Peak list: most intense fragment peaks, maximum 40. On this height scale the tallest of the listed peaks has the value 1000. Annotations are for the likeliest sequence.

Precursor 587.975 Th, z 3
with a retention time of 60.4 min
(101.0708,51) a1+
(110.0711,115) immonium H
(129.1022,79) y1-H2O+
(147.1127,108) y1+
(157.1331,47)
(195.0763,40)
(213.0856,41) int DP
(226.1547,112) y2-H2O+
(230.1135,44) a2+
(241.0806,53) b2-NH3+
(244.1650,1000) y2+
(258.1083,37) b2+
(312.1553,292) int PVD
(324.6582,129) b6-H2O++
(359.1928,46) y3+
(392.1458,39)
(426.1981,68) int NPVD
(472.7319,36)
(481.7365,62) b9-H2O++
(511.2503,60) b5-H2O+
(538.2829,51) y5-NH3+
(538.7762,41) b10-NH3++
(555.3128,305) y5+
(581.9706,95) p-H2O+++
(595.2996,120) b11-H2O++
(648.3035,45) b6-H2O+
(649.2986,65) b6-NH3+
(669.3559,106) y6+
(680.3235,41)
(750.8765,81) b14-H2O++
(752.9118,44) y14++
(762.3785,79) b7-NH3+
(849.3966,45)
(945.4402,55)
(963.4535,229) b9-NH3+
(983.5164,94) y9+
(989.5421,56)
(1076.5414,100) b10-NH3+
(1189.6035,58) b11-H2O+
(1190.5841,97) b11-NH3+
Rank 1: QEASIHLSNLNPVDPK
Confidence: 0.70
Other contenders: QEASIHISNLNPVDPK - 0.20

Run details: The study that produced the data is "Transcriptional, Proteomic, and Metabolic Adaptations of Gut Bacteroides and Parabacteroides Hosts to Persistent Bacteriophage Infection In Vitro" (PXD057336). Proteins were subjected to digestion with trypsin. Acquired on Orbitrap Exploris 480 with HCD.